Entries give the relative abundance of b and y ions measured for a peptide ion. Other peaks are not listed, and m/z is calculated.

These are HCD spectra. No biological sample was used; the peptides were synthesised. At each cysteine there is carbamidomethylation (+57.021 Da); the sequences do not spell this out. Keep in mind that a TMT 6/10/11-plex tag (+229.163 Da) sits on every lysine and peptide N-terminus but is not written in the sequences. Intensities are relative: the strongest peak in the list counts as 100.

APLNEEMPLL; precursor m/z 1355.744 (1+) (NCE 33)
301.207  52 (b1)
342.239  10 (y3)
398.260  5 (b2)
473.279  3 (y4)
511.344  15 (b3)
625.387  18 (b4)
754.430  31 (b5)
883.472  100 (b6)
1014.513  70 (b7)
1055.544  6 (y9)
1111.566  6 (b8)
1224.650  8 (b9)

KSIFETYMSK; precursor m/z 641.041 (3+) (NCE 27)
294.218  5 (b1^2)
337.734  6 (b2^2)
376.276  25 (y1)
394.276  52 (b3^2)
463.308  63 (y2)
467.810  29 (b4^2)
532.331  85 (b5^2)
582.855  87 (b6^2)
594.348  64 (y3)
664.387  100 (b7^2)
729.907  40 (b8^2)
757.412  27 (y4)
773.423  11 (b9^2)
858.459  21 (y5)
987.502  8 (y6)
1134.570  9 (y7)

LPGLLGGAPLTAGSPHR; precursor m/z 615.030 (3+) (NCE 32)
175.119  22 (y1)
205.119  4 (y3^2)
343.254  36 (b1)
363.188  3 (y7^2)
409.231  12 (y3)
468.257  30 (y9^2)
496.263  4 (y4)
497.328  16 (b3)
553.284  39 (y5)
610.413  100 (b4)
624.321  37 (y6)
723.497  18 (b5)
725.369  81 (y7)
780.518  9 (b6)
834.985  3 (b16^2)
837.540  51 (b7)
838.453  16 (y8)
908.577  87 (b8)
935.506  98 (y9)
1006.543  3 (y10)
1063.564  6 (y11)
1120.586  12 (y12)
1531.905  3 (b15)

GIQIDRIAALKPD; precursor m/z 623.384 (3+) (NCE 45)
231.098  72 (y2)
287.192  39 (b1)
400.276  55 (b2)
456.777  27 (b6^2)
528.334  100 (b3)
548.837  13 (b8^2)
556.853  26 (y8^2)
584.356  13 (b9^2)
588.355  15 (y3)
640.898  9 (b10^2)
641.418  37 (b4)
701.440  10 (y4)
756.445  50 (b5)
772.477  12 (y5)
843.514  18 (y6)
956.598  12 (y7)
1096.668  6 (b8)
1167.705  6 (b9)
1280.789  7 (b10)

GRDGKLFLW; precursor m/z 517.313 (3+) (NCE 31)
205.097  94 (y1)
279.664  78 (b3^2)
318.181  56 (y2)
543.345  22 (b6^2)
558.320  14 (b3)
616.879  100 (b7^2)
673.421  86 (b8^2)
992.613  56 (y6)
1107.640  11 (y7)